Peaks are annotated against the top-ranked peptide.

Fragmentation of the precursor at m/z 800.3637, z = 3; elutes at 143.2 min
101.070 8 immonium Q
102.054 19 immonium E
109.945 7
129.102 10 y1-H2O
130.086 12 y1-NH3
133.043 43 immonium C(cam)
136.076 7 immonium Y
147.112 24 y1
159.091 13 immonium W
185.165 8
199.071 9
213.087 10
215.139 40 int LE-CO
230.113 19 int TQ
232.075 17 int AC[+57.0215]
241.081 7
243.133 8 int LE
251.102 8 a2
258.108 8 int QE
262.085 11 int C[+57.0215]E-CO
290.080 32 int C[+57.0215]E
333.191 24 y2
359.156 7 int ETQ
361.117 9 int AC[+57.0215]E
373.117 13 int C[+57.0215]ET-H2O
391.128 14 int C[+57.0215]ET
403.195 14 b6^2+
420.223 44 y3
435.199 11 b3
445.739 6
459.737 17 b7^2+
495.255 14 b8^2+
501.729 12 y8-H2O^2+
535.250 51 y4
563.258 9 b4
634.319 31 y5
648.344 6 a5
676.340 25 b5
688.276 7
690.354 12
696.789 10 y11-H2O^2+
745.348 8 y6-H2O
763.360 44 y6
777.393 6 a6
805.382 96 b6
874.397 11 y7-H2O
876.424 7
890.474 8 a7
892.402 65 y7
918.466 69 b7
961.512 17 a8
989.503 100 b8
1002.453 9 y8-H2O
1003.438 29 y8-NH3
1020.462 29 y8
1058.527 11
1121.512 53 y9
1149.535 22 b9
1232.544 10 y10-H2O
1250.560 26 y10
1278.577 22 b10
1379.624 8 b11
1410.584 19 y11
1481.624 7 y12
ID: DYRQLELAC[+57.0215]ETQEEVDSWK
Conf.: secure
Chemical formula: C102H155N27O38S | Calculated mass: 2398.0747 Da | Explained intensity: 94% | Cleavages seen: 16 of 18 | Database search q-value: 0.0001 | From protein: Dynamin-1 (DNM1, Q05193) | Residues: 599-617 | Precursor neutral mass: 2398.069 Da | Order taken from the database: D1-R3

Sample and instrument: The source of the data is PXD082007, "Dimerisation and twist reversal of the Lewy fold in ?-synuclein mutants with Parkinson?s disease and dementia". Biological source: Homo sapiens. Sample details: material: brain; extract: sarkosyl-insoluble fraction; method: label-free LC-MS/MS, Q Exactive Plus. Proteolytic enzyme: trypsin. The data were collected using HCD fragmentation.